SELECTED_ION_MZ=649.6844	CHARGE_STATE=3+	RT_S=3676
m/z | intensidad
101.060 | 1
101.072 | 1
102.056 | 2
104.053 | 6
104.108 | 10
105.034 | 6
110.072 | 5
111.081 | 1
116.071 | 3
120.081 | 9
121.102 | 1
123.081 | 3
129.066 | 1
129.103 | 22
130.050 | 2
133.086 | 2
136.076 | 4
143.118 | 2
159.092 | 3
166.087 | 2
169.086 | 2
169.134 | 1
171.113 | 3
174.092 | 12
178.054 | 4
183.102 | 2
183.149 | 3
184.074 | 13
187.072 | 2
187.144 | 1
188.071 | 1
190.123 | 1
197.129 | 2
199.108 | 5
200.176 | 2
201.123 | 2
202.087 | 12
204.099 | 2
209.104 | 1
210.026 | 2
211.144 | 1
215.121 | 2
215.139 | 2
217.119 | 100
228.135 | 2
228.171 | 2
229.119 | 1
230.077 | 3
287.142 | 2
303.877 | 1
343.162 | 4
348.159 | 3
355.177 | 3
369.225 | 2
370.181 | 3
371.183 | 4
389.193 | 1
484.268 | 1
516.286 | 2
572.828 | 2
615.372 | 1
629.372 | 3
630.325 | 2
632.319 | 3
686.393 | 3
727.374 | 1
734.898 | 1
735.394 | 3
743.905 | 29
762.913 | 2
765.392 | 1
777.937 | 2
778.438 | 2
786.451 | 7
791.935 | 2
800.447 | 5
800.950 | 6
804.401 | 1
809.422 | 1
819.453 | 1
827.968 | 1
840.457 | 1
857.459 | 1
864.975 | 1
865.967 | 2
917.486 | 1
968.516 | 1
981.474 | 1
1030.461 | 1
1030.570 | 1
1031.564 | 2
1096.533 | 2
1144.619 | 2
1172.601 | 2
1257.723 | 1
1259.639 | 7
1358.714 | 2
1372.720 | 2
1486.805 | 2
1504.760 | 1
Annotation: 217.12 -> y2 +PT, 348.16 -> y3 +M, 228.17 -> b2 +KV, 1031.56 -> b9, 516.29 -> b9(2+), 572.83 -> b10(2+) +L, 1257.72 -> b11 +L, 629.37 -> b11(2+), 686.39 -> b12(2+) +N, 1486.81 -> b13 +D, 743.91 -> b13(2+), 800.45 -> b14(2+) +L, 865.97 -> b15(2+) +M, 102.06 -> y1-H2O, 199.11 -> y2-H2O, 211.14 -> b2-NH3, 630.33 -> b6-NH3, 734.90 -> b13-H2O(2+), 735.39 -> b13-NH3(2+), 791.94 -> b14-NH3(2+), 857.46 -> b15-NH3(2+), 200.18 -> a2, 201.12 -> internal DL-CO, 228.14 -> internal LN, 229.12 -> internal DL, 230.08 -> internal ND, 343.16 -> internal LND, 101.07 -> Q immonium, 104.05 -> M immonium, 120.08 -> F immonium, 800.95 -> b14(2+) isotope
Best hit: KVSGFQLRDLLNDLMPT (confidence 99%)
PTMs: none
Explained intensity: 50%
Precursor neutral mass: 1946.031 Da
Order taken from the database: K1-V2, S3-D9, P16-T17

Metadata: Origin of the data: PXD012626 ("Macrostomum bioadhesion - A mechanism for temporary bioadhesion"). The origin of the sample is Macrostomum lignano. Sample details: strain: DV1; material: tail tissue; extract: deglycosylated. Protease for the digest: Lys-N. Data were collected with HCD fragmentation on Q Exactive.